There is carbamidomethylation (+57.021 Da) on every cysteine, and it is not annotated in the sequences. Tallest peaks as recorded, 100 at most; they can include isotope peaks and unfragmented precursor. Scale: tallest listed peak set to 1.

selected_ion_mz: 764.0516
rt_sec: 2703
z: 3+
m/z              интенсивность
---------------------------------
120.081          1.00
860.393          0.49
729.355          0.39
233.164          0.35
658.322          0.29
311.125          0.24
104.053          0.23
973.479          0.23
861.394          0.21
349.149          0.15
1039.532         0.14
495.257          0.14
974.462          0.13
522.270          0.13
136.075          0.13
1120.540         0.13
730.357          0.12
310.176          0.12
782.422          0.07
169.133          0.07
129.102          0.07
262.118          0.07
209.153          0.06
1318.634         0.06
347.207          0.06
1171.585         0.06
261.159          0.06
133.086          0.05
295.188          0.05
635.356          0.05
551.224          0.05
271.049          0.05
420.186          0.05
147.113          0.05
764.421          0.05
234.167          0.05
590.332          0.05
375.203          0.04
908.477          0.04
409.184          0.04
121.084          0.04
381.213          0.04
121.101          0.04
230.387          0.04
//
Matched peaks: immonium F (120.081), y7 (860.393), y6 (729.355), a2 (233.164), y5 (658.322), immonium M (104.053), y8 (973.479), y7+i (861.394), internal-AYN (349.149), y4 (495.257), b5 (522.270), immonium Y (136.075), y9 (1120.540), y6+i (730.357), y2 (310.176), b7 (782.422), y1-18 (129.102), internal-GGF (262.118), a4 (347.207), b2 (261.159), b6 (635.356), internal-AYNA (420.186), y1 (147.113), a2+i (234.167), b4 (375.203), immonium F+i (121.084), y3 (381.213)
First choice: FIGGFIFLSGMFLMAYNAYK
Match confidence: confident
PTMs: none
Elemental formula: C113H160N22O25S2
Monoisotopic mass: 2289.1366 Da
Precursor error: -1.6 ppm
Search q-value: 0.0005
Source protein: cytochrome-c oxidase (VC_1442, Q9KS19)
Protein's organism: Vibrio cholerae
Measured neutral mass: 2289.133 Da
Order taken from the database: F1-I2, L8-M11

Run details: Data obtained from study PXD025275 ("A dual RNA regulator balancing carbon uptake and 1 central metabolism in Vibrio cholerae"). The specimen is from Vibrio cholerae O1 biovar El Tor str. N16961. Conditions of this sample: material: cell lysate immunoprecipitate; genotype: wild type with SPA-tagged vcdP over-expression plasmid; treatment: anti-FLAG pull-down; medium: LB; time: mid-log phase. Enzyme: trypsin. Instrument: Q Exactive Plus (fragmentation by HCD).